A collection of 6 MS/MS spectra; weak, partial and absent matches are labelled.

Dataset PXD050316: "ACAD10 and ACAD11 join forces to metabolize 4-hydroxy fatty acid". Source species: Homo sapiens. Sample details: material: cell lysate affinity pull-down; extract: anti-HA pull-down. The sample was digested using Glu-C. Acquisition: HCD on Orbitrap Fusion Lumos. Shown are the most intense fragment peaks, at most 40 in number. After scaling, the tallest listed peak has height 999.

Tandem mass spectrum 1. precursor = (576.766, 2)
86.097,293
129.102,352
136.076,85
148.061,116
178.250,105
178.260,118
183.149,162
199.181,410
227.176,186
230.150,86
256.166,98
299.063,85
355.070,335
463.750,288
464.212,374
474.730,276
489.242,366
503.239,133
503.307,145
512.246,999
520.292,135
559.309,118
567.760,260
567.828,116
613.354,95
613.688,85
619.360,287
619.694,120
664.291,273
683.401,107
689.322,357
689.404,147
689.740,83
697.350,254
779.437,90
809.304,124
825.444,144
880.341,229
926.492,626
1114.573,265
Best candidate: AAIADAEQRGE and a sodium ion in place of a proton (+21.982 Da), position not fixed by the fragments [0.90]
Peak assignments:
imm(L/I) 86.097
y1 148.061
b3 256.166
b5 464.212
b9²⁺ 474.730
y4 489.242
b10²⁺ 503.239
p-H2O²⁺ 567.760
b7 664.291
y6 689.322
y7-NH3 809.304
y8-NH3 880.341

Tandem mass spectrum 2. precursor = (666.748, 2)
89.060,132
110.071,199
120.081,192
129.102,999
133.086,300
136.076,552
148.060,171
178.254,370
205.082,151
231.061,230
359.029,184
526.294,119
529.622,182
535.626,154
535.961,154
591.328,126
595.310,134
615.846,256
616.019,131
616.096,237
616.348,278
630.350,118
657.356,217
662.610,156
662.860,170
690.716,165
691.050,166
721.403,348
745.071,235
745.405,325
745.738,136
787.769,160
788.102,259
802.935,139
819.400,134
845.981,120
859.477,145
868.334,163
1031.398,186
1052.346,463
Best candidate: DDAYDFSTDYV + a sodium ion in place of a proton (+21.982 Da) (site open) [0.40]
Peak assignments:
imm(F) 120.081
imm(Y) 136.076
b2 231.061
y7 868.334
y8 1031.398
b9 1052.346

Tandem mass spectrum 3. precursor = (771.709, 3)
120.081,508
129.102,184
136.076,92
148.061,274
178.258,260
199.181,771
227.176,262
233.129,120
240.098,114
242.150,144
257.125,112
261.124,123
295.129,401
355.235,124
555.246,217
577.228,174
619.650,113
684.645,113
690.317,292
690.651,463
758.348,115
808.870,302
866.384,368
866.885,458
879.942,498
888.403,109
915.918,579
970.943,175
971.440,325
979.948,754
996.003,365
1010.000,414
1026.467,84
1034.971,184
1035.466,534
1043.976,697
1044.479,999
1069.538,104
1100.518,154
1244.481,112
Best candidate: LLQQVDTSTRTHNLEPYFE plus a sodium ion in place of a proton (+21.982 Da), site not determined [0.90]
Peak assignments:
imm(F) 120.081
imm(Y) 136.076
y1 148.061
a2 199.181
b2 227.176
int(PY-CO) 233.129
int(LQ) 242.150
int(QQ) 257.125
int(PY) 261.124
y2 295.129
b3 355.235
y4 555.246
y12²⁺ 758.348
y13²⁺ 808.870
y14²⁺ 866.384
y14²⁺ isotope 866.885
b15²⁺ 879.942
y15²⁺ 915.918
y16-H2O²⁺ 970.943
y16-NH3²⁺ 971.440
y16²⁺ 979.948
b17²⁺ 1010.000
y17-H2O²⁺ 1034.971
y17-NH3²⁺ 1035.466
y17²⁺ 1043.976
y17²⁺ isotope 1044.479
y18²⁺ 1100.518

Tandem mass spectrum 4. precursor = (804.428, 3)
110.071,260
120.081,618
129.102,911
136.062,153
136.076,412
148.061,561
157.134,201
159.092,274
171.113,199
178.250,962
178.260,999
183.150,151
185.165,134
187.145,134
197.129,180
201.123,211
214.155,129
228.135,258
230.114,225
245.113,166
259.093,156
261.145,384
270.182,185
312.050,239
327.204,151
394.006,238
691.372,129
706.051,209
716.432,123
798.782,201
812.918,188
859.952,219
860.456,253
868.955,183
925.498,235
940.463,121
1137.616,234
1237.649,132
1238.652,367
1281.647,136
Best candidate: SGSAQAGGNQALPRLAGSLLTQALE via the M+1 peak [0.60]; or EAGSRRQARSRESNKPRPSEL [0.15]
Another sequence also explains some of the peaks.
Peak assignments, assuming the first:
y1 148.061
y2 261.145
b19-H2O²⁺ 859.952
b19-NH3²⁺ 860.456
b19²⁺ 868.955
b20²⁺ 925.498

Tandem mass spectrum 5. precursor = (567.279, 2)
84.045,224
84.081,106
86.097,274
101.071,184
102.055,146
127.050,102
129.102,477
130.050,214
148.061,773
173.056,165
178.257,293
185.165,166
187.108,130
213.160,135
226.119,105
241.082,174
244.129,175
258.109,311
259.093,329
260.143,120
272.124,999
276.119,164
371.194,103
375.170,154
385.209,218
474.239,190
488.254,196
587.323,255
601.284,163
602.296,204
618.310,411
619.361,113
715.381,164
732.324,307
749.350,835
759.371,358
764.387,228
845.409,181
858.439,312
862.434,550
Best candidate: GDVLMKDVQE [0.99]
Peak assignments:
imm(E-H2O) 84.045
imm(K-NH3) 84.081
imm(L/I) 86.097
imm(Q) 101.071
imm(E) 102.055
y1-H2O 130.050
y1 148.061
b2 173.056
int(VL-CO) 185.165
int(VL) 213.160
a3 244.129
y2-H2O 258.109
y2-NH3 259.093
int(MK) 260.143
b3 272.124
y2 276.119
int(MKD) 375.170
b4 385.209
int(MKDV) 474.239
int(LMKD) 488.254
y5-NH3 601.284
y5 618.310
y6-NH3 732.324
y6 749.350
b7 759.371
y7-NH3 845.409
b8 858.439
y7 862.434

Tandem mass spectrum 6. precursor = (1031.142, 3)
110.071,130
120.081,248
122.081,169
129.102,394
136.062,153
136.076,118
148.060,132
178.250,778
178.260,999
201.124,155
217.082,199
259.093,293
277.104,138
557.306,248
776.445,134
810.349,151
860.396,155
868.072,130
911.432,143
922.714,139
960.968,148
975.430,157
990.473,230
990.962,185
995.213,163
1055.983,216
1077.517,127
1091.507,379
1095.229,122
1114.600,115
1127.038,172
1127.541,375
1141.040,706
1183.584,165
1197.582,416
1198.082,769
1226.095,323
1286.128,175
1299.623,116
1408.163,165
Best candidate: VSRVDGMDDASSFRAVQSAMAVIGFSEEE via the M+1 peak [0.90]
Peak assignments:
imm(F) 120.081
y1 148.060
y2-H2O 259.093
y2 277.104
b5 557.306
y7 810.349
b8 860.396
b17²⁺ 911.432
b9 975.430
b19²⁺ 990.473
b20²⁺ 1055.983
b21²⁺ 1091.507
b22²⁺ 1141.040
b23²⁺ 1197.582
b23²⁺ isotope 1198.082
b24²⁺ 1226.095
b25²⁺ 1299.623